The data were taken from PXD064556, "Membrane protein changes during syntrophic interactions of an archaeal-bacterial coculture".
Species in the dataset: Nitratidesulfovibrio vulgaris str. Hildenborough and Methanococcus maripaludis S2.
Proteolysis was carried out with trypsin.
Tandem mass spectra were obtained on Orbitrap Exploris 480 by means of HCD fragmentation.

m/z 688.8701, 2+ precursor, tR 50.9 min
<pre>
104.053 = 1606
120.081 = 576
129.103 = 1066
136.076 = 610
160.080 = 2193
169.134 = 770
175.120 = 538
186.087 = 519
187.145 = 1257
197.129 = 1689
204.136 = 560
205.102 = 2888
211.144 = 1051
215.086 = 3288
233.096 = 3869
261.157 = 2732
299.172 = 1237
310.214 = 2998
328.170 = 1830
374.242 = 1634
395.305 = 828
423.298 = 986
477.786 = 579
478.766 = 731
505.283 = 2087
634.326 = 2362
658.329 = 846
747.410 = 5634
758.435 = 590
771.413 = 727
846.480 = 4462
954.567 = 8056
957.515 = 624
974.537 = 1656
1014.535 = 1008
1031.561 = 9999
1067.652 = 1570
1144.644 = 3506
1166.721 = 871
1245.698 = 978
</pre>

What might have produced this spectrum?
MTIGQVLEMIGGK
Chance of being right: 99%

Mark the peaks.
Imm-M 104.053, y1-H2O 129.103, int. GQ 186.087, y2 204.136, a2 205.102, b2-H2O 215.086, b2 233.096, y3 261.157, int. IGQ 299.172, b3-H2O 328.170, y4 374.242, y9-H2O++ 478.766, y5 505.283, y6 634.326, y7 747.410, y8 846.480, y9-NH3 957.515, y9 974.537, y10-NH3 1014.535, y10 1031.561, y11 1144.644, y12 1245.698
Another precursor seems to contribute: LPVLPVLDLIER (2+), giving y1 175.120, b2 211.144, b3 310.214, b4 423.298, y8 954.567, y9 1067.652, y10 1166.721